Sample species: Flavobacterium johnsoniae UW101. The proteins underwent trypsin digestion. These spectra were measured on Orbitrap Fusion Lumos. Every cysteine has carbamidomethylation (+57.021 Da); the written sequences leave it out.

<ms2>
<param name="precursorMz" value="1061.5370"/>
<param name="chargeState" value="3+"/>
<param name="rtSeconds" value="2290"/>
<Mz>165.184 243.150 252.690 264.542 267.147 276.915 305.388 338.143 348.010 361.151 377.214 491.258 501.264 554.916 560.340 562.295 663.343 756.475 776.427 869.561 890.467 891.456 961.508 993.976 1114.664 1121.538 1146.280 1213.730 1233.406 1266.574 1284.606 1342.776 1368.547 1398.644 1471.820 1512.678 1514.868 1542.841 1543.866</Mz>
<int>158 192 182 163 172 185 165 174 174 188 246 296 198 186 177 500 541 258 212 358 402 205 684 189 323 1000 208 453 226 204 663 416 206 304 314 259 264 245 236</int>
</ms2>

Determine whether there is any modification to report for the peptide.
No, none to report.

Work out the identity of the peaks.
y10: 1121.538
y9: 961.508
y11: 1284.606
y6: 663.343
y5: 562.295
b11: 1213.730
b12: 1342.776
y8: 890.467
b7: 869.561
b10: 1114.664
b13: 1471.820
y12: 1398.644
y4: 491.258
a14: 1514.868
y13: 1512.678
b6: 756.475
y3: 377.214
b14: 1542.841
y7: 776.427

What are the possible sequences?
YIRPILLGSTVEEAQNNYCANLTANTTR - 0.99

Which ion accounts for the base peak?
m/z 1121.538 is due to y10, that is, the last 10 residues (CANLTANTTR), charge 1+.

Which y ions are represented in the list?
y3, y4, y5, y6, y7, y8, y9, y10, y11, y12 and y13.